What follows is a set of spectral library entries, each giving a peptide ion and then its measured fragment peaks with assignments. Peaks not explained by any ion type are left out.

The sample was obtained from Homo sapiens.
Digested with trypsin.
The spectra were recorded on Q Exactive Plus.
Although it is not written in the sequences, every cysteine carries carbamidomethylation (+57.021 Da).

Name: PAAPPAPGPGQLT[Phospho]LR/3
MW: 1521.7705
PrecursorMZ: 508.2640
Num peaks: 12
169.097 26 b2
175.119 29 y1
266.149 67 int APP
288.202 37 y2
337.186 52 b4
383.732 100 y7-98^2
460.771 82 y9-98^2
477.282 65 a6
505.275 91 b6
669.406 65 y6-98
766.455 67 y7-98
823.472 57 y8-98
Assignment confidence: almost certain

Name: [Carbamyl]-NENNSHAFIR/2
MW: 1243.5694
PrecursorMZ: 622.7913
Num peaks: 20
158.056 32 b1
175.119 75 y1
216.097 8 int EN-28
226.081 16 int EN-18
244.092 28 int EN
287.099 8 b2
288.202 25 y2
322.186 18 y5^2
435.271 66 y3
471.229 7 y8-17^2
479.744 21 y8^2
506.307 100 y4
535.265 17 y9-18^2
544.265 10 y9^2
614.280 21 parent-17^2
643.367 72 y5
730.395 68 y6
844.438 55 y7
958.481 57 y8
1087.525 23 y9
Assignment confidence: highly likely

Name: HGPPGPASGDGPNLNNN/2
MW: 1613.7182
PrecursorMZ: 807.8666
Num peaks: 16
133.061 13 y1
169.096 8 int PA
195.087 45 b2
230.075 45 y2-17
247.103 45 y2
344.119 39 y3-17
361.148 23 y3
420.220 11 int PPGPA
446.212 51 b5
614.303 86 b7
627.790 23 b14^2
701.336 44 b8
873.380 85 b10
930.403 92 b11
1141.502 100 b13
1254.586 85 b14
Assignment confidence: almost certain